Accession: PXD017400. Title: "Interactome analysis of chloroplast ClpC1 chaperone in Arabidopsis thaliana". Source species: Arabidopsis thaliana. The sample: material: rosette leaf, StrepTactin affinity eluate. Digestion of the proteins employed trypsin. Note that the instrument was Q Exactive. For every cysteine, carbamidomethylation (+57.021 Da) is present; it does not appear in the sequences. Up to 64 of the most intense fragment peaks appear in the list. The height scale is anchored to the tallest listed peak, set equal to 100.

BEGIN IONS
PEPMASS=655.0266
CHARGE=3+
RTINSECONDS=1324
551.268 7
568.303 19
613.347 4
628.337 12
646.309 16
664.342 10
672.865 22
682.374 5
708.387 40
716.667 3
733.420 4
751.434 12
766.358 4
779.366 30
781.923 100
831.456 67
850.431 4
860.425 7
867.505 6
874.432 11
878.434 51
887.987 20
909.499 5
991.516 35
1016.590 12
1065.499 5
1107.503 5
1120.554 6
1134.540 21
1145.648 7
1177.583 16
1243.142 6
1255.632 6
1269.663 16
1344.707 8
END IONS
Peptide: TSIVFAAQEHKGTSVLFK [very high]
Mods: none; Calculated mass: 1962.0575 Da; Measured neutral mass: 1962.058 Da; Order not shown by the fragments: T1-S2, A7-Q8, H10-K11, T13-K18
Fragment annotation: 751.434 (y7), 1016.590 (y9), 1145.648 (y10), 1344.707 (y12), 672.865 (y12++), 708.387 (y13++), 781.923 (y14++), 831.456 (y15++), 887.987 (y16++), 1269.663 (b12), 733.420 (y7-H2O), 628.337 (y11-H2O++)